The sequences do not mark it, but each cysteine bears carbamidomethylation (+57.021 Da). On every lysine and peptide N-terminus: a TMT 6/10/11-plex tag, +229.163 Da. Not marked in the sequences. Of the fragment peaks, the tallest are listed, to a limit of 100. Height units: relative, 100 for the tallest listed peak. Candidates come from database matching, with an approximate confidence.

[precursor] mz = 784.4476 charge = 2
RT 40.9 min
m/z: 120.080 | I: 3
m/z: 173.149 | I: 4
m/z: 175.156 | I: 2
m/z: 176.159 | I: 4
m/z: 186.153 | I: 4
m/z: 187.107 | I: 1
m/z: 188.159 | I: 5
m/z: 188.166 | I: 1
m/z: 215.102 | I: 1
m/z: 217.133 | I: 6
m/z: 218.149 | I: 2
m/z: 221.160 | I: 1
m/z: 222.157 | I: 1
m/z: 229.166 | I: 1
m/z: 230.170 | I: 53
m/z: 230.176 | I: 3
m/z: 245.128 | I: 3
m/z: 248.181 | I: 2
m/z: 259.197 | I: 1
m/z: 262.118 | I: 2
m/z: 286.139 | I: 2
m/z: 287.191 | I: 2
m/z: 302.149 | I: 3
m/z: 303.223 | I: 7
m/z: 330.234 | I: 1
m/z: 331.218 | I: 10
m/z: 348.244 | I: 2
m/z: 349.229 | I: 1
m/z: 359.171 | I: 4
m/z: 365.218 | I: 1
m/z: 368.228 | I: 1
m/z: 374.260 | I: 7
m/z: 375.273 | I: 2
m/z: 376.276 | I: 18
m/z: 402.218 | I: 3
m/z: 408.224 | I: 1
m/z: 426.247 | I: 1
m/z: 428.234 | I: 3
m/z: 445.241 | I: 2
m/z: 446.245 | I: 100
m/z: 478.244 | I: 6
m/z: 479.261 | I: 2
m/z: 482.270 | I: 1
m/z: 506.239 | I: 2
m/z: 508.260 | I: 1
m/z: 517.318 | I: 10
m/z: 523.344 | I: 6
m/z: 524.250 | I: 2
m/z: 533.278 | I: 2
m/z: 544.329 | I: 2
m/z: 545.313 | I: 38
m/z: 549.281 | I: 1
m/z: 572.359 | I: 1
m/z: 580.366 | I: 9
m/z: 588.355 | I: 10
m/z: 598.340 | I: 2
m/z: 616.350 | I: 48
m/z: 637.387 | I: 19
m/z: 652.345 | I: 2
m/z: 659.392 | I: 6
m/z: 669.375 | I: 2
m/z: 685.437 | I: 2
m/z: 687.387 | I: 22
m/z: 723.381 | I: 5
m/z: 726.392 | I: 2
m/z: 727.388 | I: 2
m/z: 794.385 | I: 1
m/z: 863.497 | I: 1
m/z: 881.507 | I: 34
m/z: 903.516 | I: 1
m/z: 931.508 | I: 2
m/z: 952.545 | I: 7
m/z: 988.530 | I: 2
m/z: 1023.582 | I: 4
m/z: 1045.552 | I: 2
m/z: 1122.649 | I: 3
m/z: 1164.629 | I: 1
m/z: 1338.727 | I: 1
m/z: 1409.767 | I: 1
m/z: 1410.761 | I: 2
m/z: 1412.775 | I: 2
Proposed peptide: TDVAAPFGGFK
Chance of being right: 0.99
Could also be: none
PTMs: only the fixed ones; Theoretical neutral mass: 1566.8812 Da; Error: -0.3 ppm; Share of listed intensity explained: 82%; Observed mass: 1566.881 Da
Peak annotations: 120.080 = F immonium | 187.107 = internal DV-CO | 215.102 = internal DV | 217.133 = internal PF-CO | 230.170 = tag ion | 245.128 = internal PF | 262.118 = internal FGG | 286.139 = internal DVA | 302.149 = internal PFG | 303.223 = a1 | 331.218 = b1 | 359.171 = internal PFGG | 376.276 = y1 | 428.234 = b2-H2O | 446.245 = b2 | 506.239 = internal PFGGF | 517.318 = a3 | 523.344 = y2 | 545.313 = b3 | 580.366 = y3 | 588.355 = a4 | 598.340 = b4-H2O | 616.350 = b4 | 637.387 = y4 | 659.392 = a5 | 669.375 = b5-H2O | 687.387 = b5 | 881.507 = y6 | 903.516 = a7 | 931.508 = b7 | 952.545 = y7 | 988.530 = b8 | 1023.582 = y8 | 1045.552 = b9 | 1122.649 = y9

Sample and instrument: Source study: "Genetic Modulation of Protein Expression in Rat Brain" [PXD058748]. Species: Rattus norvegicus. Experimental condition: material: whole brain. Proteolysis was carried out with trypsin. Instrument: Orbitrap Fusion; fragmentation: HCD.